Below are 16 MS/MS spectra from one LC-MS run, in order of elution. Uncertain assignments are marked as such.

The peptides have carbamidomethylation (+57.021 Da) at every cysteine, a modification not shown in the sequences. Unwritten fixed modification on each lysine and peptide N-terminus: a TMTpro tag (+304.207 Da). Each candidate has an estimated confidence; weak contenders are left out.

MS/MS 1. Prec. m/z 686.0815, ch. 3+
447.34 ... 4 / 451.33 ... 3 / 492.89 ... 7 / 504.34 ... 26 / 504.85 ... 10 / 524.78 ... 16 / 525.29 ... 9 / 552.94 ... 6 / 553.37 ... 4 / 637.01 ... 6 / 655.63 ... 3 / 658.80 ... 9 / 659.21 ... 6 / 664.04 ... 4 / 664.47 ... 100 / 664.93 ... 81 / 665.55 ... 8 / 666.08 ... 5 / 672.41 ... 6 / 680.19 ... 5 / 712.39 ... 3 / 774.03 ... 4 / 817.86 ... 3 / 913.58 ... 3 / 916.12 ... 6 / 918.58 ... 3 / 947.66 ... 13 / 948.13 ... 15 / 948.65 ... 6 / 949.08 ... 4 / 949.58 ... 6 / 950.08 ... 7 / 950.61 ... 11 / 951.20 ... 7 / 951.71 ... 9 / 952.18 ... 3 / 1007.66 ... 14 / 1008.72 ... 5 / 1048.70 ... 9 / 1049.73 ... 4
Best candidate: GKVNPPAANM[Oxidation]K selected as M+1 99%
Fragment matches: b4^2 at 504.34, y7^2 at 524.78, b4 at 1007.66, y7 at 1048.70, b7^2 at 637.01, b8^2 at 672.41, b5^2 at 552.94, b4+i at 1008.72, y7+i at 1049.73, y3 at 712.39, y1 at 451.33

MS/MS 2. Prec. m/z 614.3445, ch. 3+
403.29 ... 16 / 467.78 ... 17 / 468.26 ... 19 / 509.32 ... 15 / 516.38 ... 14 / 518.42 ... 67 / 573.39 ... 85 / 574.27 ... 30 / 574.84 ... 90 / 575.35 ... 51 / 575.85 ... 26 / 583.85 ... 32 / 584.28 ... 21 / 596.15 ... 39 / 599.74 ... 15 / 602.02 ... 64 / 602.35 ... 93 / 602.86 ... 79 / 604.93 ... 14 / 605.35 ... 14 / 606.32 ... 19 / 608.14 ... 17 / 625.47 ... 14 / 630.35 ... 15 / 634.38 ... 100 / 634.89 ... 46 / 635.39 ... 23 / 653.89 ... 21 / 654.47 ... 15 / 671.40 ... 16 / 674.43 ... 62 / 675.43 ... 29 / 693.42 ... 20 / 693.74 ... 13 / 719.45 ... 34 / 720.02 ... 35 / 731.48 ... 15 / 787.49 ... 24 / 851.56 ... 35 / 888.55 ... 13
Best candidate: YPGQTTTLTGLDIR selected as M+1 99%
Fragment matches: b9^2 at 634.38, b8-H2O^2 at 574.84, y5 at 573.39, b7-H2O^2 at 518.42, y6 at 674.43, b5 at 851.56, b11^2 at 719.45, b8^2 at 583.85, y5+i at 574.27, y6+i at 675.43, y7 at 787.49, b10-H2O^2 at 653.89, b1 at 468.26, precursor-H2O^3 at 608.14, y3 at 403.29, b9-H2O^2 at 625.47, y4 at 516.38, y8 at 888.55

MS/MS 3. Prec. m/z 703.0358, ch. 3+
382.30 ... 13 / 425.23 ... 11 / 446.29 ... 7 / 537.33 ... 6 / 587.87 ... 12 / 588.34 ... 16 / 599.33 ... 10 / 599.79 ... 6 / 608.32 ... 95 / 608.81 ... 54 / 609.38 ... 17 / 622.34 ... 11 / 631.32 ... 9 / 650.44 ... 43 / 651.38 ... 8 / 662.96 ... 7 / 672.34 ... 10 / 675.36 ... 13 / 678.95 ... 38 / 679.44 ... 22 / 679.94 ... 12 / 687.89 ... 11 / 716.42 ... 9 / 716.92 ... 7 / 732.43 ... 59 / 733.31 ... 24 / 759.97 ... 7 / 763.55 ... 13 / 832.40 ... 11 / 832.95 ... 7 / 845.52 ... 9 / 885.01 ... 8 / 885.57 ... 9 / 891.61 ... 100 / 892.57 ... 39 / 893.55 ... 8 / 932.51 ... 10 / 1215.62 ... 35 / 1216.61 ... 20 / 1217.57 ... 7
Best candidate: TMLLQPGESLGSYSYR selected as M+1 99%
Fragment matches: b5 at 891.61, y11^2 at 608.32, y6 at 732.43, b3 at 650.44, b5+i at 892.57, b10-H2O^2 at 678.95, y11 at 1215.62, y6+i at 733.31, y11+i at 1216.61, y4 at 588.34, b4 at 763.55, b4^2 at 382.30, y5 at 675.36, b8^2 at 587.87, b10^2 at 687.89, b13-H2O^2 at 832.40, b9-H2O^2 or a3 at 622.34, y3 at 425.23, y8 at 932.51, y11-H2O^2 at 599.33, y12^2 at 672.34, y7 at 845.52, b9^2 at 631.32, b11^2 at 716.42, b14^2 at 885.01, b3+i at 651.38, b12^2 at 759.97, b5^2 at 446.29, b2 at 537.33

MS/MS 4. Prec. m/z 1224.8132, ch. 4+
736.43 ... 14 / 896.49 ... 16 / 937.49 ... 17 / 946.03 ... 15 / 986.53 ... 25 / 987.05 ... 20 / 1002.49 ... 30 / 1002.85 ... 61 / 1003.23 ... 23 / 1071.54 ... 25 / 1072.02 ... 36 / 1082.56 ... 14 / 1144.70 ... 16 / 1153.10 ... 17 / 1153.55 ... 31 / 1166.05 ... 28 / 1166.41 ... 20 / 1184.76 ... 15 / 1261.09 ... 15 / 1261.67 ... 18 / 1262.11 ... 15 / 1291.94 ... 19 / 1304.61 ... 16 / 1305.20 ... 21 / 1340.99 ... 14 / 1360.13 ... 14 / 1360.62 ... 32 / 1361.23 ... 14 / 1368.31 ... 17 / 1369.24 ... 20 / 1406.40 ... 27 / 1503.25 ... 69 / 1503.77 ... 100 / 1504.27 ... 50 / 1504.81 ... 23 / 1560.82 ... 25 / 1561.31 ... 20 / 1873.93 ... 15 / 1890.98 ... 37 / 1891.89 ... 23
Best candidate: WESNYNTQATNYNPGDQ[Deamidated]STDYGIFQINSHYWCNNGK 15%; else WESNYNTQATNYNPGDQSTDYGIFQIN[Deamidated]SHYWCNNGK 15%; else WESNYNTQATNYN[Deamidated]PGDQSTDYGIFQINSHYWCNNGK 10%; else WESNYNTQATNYNPGDQSTDYGIFQINSHYWCNNGK selected as M+1 10%
Fragment matches for the leading candidate: y23^2 at 1503.77, y23^3 at 1002.85, b13 at 1890.98, y15^2 at 1072.02, y16^2 at 1153.55, y13^2 at 986.53, y24^2 at 1560.82, b13+i at 1891.89, y20^2 or b21-H2O^2 at 1369.24, y5 at 896.49, y19^2 at 1304.61, b13-NH3 at 1873.93, y18^2 at 1261.09, y6 at 1082.56, y4 at 736.43, y20-H2O^2 at 1360.13

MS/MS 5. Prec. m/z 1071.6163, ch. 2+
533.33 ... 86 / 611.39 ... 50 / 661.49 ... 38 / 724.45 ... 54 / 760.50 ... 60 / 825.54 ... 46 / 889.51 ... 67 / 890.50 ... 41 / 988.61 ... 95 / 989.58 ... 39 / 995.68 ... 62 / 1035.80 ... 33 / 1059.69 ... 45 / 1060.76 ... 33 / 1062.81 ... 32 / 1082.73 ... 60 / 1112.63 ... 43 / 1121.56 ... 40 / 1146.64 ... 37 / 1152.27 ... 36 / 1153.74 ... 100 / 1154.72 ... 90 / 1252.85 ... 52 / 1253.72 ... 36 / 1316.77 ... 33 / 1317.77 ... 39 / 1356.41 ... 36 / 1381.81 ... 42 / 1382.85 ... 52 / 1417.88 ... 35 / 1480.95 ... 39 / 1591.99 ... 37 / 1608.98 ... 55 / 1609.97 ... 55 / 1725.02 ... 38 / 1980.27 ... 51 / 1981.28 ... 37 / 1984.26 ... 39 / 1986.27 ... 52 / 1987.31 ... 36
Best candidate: LDQVEVASGLTLCK selected as M+1 99%
Fragment matches: y8 at 1153.74, b6 at 988.61, y8+i at 1154.72, b2 at 533.33, b5 at 889.51, y6 at 995.68, b4 at 760.50, y7 at 1082.73, y12 at 1608.98, y12+i at 1609.97, y3 at 724.45, y9 at 1252.85, y2 at 611.39, y4 at 825.54, b7 at 1059.69, y10 at 1381.81, b5+i at 890.50, b6+i at 989.58, y11 at 1480.95, b3 at 661.49, b8 at 1146.64, y9+i at 1253.72, b11 at 1417.88, b10 at 1316.77, b7+i at 1060.76

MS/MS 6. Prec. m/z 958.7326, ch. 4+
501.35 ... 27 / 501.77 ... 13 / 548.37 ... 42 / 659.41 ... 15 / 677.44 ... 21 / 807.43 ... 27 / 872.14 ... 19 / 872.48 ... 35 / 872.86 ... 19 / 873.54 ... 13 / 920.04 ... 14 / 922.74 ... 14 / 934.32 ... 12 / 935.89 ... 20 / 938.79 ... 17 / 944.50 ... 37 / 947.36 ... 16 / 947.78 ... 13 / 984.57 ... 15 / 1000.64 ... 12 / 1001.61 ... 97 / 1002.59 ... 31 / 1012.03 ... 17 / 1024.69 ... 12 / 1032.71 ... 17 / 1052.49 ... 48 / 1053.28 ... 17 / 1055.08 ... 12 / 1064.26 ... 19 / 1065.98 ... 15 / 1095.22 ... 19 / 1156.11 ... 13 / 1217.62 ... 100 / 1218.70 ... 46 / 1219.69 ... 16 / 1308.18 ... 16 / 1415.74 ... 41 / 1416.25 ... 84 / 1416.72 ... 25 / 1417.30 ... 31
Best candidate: LFDYCDVPQCAASSFDCGKPQVEPK selected as M+1 55%; else LFDYCDVPQ[Deamidated]CAASSFDCGKPQVEPK 5%
Fragment matches for the leading candidate: b7 at 1217.62, y6 at 1001.61, b7+i at 1218.70, y2 at 548.37, b19^2 at 1415.74, y18^3 at 872.48, y6+i at 1002.59, y6^2 at 501.35, y3 at 677.44, b12^2 at 872.86, y6-NH3 at 984.57, y3-H2O at 659.41, b15-H2O^2 at 1024.69, y12^2 at 1000.64

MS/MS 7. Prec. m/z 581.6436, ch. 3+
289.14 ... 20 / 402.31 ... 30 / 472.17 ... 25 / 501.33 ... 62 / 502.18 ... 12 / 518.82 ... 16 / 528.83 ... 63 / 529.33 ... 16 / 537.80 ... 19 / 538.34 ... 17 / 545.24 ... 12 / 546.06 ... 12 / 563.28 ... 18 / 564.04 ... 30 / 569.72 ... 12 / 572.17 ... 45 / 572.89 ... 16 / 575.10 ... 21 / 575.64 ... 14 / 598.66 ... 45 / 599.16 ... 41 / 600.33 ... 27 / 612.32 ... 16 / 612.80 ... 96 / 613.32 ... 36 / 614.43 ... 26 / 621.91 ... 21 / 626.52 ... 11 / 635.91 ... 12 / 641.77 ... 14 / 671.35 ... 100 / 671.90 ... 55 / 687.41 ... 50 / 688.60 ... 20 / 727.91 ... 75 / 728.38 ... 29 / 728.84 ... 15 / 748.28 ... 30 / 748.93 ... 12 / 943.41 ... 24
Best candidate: CAEDYLSVVLNR 90%
Fragment matches: b9^2 at 671.35, b8-H2O^2 at 612.80, b10^2 at 727.91, b6^2 at 528.83, y4 at 501.33, y6 at 687.41, b7^2 at 572.17, y3 at 402.31, b5 at 943.41, b8^2 at 621.91, y6+i at 688.60, y2 at 289.14, b7-H2O^2 at 563.28, precursor-H2O^3 at 575.64, y4+i at 502.18

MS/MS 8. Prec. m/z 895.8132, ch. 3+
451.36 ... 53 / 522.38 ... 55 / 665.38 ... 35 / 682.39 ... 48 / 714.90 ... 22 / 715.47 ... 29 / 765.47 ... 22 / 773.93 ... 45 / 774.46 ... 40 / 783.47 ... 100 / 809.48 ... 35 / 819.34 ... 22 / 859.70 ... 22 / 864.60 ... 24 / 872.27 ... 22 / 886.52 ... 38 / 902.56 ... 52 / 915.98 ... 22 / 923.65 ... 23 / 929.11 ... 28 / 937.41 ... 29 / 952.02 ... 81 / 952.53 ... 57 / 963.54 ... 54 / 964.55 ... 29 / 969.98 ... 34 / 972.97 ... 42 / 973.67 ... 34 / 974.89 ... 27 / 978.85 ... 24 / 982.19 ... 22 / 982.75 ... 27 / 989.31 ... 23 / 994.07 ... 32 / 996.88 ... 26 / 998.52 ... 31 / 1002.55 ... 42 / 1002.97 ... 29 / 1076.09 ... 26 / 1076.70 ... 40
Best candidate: ISCNALLQDNIADAVTCAK 90%
Fragment matches: y4 at 783.47, b15^2 at 952.02, y2 at 522.38, b6 at 963.54, y1 at 451.36, b14^2 at 902.56, y3 at 682.39, b11^2 at 773.93, b16^2 at 1002.55, b7 at 1076.70, b12^2 at 809.48, b3 at 665.38, b6+i at 964.55, y5-H2O at 864.60

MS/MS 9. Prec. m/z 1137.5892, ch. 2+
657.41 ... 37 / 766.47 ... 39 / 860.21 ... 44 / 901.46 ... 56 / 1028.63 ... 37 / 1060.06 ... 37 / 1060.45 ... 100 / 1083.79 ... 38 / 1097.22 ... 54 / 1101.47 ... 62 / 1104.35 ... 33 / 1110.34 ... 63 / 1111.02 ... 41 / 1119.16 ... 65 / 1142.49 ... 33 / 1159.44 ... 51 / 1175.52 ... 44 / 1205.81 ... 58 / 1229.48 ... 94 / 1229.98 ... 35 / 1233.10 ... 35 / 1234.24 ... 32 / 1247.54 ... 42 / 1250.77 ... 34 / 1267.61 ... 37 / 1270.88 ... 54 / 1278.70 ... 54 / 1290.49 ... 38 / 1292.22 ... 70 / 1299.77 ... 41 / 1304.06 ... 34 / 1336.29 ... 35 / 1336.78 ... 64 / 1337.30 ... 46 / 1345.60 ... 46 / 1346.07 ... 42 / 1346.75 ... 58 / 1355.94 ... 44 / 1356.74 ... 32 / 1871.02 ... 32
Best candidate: VSFQYPEFSVELPNTGR 55%
Fragment matches: y12 at 1345.60, b4 at 766.47, y6 at 657.41, y16 at 1871.02

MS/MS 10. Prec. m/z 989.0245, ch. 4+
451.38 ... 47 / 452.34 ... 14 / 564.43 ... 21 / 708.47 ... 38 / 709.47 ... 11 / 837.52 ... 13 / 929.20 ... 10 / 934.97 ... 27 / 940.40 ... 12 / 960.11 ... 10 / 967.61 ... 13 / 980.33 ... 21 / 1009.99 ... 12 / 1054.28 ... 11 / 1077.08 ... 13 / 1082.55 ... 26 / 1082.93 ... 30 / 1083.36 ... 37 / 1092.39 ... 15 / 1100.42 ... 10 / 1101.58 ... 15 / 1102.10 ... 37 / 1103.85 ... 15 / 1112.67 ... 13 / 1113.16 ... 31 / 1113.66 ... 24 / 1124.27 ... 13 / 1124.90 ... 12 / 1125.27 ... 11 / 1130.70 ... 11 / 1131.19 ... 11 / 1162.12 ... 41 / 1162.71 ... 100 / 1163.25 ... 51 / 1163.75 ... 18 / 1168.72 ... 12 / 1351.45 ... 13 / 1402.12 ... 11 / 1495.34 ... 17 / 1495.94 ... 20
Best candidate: MLLADQGQSWKEEVVTM[Oxidation]ETWQEGSLK selected as M+1 35%; else MLLADQGQ[Deamidated]SWKEEVVTM[Oxidation]ETWQEGSLK 10%; else MLLADQ[Deamidated]GQSWKEEVVTM[Oxidation]ETWQEGSLK 10%
Fragment matches for the leading candidate: y1 at 451.38, b15^2 at 1162.12, y4 at 708.47, y2 at 564.43, b14-H2O^2 at 1103.85, y1+i at 452.34, b14^2 at 1112.67, y5 at 837.52, b13-H2O^2 at 1054.28, y4+i at 709.47

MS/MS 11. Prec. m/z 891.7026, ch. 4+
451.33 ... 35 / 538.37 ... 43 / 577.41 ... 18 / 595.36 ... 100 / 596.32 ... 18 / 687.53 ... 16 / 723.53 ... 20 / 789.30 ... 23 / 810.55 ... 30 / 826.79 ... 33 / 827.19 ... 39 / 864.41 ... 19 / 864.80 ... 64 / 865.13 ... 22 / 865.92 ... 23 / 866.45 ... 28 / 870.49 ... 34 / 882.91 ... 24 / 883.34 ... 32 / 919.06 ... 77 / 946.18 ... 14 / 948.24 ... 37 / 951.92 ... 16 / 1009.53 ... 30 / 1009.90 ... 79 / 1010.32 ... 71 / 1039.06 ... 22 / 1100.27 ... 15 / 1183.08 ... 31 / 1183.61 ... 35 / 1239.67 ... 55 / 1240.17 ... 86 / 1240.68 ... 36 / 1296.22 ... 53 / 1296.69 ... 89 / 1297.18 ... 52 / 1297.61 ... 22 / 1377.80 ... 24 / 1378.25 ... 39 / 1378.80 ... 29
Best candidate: WGSTYSVSVVETDYDHYALLYSQGSK 90%
Fragment matches: y3 at 595.36, b19^2 at 1239.67, b20^2 at 1296.22, y2 at 538.37, y19^3 at 827.19, y1 at 451.33, b18^2 at 1183.08, y5 at 810.55, b21^2 at 1377.80, y4 at 723.53, y3+i at 596.32, y3-H2O at 577.41

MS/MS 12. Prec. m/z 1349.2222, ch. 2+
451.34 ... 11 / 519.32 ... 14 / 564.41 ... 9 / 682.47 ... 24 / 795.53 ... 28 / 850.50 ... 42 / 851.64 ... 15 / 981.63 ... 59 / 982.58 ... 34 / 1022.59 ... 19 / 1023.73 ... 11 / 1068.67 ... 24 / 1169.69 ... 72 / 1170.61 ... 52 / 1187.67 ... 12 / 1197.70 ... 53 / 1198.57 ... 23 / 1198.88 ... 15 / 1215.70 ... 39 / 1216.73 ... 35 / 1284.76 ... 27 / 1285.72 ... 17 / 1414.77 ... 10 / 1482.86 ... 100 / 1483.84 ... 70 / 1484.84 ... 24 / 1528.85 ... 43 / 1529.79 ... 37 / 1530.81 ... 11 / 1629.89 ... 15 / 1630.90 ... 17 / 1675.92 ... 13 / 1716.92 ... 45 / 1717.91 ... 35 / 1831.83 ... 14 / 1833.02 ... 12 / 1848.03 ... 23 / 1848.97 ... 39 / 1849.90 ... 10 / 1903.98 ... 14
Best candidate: TLYLADSFPTN[Deamidated]FGDSAGALK 98%
Fragment matches: y12 at 1482.86, y9 at 1169.69, y12+i at 1483.84, b6 at 981.63, b8-H2O at 1197.70, y9+i at 1170.61, y14 at 1716.92, b11 at 1528.85, y6 at 850.50, b8 at 1215.70, b11+i at 1529.79, y14+i at 1717.91, b8+i at 1216.73, b6+i at 982.58, b4 at 795.53, y10 at 1284.76, b7 at 1068.67, b3 at 682.47, b8-H2O+i at 1198.57, b14 at 1848.03, y8 at 1022.59, y13+i at 1630.90, y10+i at 1285.72, y13 at 1629.89, y6+i at 851.64, y15 at 1831.83, b2 at 519.32, b12 at 1675.92, y15+i at 1833.02, a8 at 1187.67, y1 at 451.34, y8+i at 1023.73, y2 at 564.41

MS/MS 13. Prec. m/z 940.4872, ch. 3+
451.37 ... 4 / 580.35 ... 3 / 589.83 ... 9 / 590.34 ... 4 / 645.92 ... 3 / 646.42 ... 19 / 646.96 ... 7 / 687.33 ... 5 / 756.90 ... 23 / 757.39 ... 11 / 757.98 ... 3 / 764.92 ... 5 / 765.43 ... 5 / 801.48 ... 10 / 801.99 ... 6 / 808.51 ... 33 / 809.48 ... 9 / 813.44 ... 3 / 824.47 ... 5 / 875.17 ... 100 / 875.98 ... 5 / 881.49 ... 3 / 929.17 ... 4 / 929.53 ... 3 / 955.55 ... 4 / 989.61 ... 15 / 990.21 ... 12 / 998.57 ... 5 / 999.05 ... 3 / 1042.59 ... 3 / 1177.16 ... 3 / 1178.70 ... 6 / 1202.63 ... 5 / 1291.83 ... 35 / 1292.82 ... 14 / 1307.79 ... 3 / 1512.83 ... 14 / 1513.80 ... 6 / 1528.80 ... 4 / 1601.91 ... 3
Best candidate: SQDTITDLLPNVCSFPM[Oxidation]EK 90%
Fragment matches: b9 at 1291.83, b9^2 at 646.42, b15-H2O^2 at 989.61, b9+i at 1292.82, b12^2 at 801.48, b8^2 at 589.83, b8 at 1178.70, b15^2 at 998.57, y10^2 at 764.92, y4 at 824.47, y1 at 451.37, y10 at 1528.80, y2 at 580.35, y15^2 at 1042.59, b12 at 1601.91, b13^2 at 881.49

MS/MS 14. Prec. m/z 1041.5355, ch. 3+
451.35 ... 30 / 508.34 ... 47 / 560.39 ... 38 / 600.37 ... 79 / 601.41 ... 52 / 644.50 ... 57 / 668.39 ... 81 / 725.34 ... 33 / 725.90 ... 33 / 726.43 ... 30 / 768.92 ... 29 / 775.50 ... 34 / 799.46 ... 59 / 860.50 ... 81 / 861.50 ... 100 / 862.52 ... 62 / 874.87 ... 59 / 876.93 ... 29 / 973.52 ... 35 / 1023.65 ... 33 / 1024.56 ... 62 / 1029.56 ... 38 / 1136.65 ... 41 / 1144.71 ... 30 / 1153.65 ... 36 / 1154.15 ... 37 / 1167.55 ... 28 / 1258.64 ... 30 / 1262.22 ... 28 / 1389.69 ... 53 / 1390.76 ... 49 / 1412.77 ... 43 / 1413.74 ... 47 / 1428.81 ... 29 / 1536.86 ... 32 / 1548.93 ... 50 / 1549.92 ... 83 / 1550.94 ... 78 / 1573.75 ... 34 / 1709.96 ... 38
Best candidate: GVVLTSDCPGVFSAGLDLTEMCGK selected as M+1 90%
Fragment matches: b6 at 861.50, y3 at 668.39, b6+i at 862.52, y4 at 799.46, b11 at 1389.69, b11+i at 1390.76, y2 at 508.34, b8 at 1136.65, y6 at 1029.56, b3 at 560.39, b12 at 1536.86, y1 at 451.35, b15^2 at 876.93, b12^2 at 768.92

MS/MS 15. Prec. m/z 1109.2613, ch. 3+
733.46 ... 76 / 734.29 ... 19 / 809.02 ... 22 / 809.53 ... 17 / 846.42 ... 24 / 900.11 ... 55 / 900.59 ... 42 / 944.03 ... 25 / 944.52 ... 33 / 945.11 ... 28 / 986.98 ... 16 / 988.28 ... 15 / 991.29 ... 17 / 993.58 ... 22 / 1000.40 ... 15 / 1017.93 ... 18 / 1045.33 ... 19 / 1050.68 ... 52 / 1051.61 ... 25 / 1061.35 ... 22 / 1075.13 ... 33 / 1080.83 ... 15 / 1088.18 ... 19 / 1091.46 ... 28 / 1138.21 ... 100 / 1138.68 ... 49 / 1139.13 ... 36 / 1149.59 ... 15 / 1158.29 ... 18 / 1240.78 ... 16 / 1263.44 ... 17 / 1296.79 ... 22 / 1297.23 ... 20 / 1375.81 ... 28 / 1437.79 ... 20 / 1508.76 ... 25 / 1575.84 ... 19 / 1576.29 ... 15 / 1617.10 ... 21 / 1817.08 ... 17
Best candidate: LQGTTSVLGDVQLTVASSNVGFIDTDQVR selected as M+1 85%
Fragment matches: b20^2 at 1138.21, y6 at 733.46, b15-H2O^2 at 900.11, y9 at 1050.68, b16^2 at 944.52, b11 at 1375.81, y9+i at 1051.61, y14 at 1508.76, y7 at 846.42, b23^2 at 1296.79, b13^2 at 809.02, y8 at 993.58, b13 at 1617.10, y13 at 1437.79, y6+i at 734.29, b28^2 at 1575.84, b15 at 1817.08, y10 at 1149.59, b17^2 at 988.28

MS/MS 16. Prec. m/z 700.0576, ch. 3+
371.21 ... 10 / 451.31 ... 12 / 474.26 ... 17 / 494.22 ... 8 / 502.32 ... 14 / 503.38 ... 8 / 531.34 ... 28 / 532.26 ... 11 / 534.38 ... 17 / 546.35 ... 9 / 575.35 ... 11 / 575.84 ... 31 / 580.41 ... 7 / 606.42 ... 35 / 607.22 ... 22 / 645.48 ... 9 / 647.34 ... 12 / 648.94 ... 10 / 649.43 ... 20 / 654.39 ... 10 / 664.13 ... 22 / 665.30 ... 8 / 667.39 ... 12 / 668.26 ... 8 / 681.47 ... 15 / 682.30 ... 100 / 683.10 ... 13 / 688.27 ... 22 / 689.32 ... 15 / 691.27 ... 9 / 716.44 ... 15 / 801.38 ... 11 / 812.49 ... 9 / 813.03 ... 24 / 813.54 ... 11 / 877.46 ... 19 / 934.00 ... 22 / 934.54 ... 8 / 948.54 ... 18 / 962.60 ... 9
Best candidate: QIVAGVN[Deamidated]YFLDVELGR 80%
Fragment matches: b8^2 at 575.84, b12^2 at 813.03, b14^2 at 934.00, y6 at 688.27, b9^2 at 649.43, b13^2 at 877.46, y8 at 948.54, y4 at 474.26, b4 at 716.44, y7 at 801.38, b15^2 at 962.60, b2 at 546.35, b3 at 645.48

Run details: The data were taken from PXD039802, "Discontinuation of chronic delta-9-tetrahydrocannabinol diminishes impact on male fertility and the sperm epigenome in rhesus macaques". The sample comes from Macaca mulatta. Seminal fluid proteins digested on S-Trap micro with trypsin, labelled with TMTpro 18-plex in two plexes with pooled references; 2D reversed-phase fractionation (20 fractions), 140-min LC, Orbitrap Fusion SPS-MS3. Sample conditions: run type: fraction series; material: seminal fluid; mixed conditions: pre-THC, moderate THC, heavy THC and post-discontinuation samples plus pooled reference. The protease used was trypsin. The instrument in this experiment was Orbitrap Fusion. Fragment tolerance: 0.5 m/z.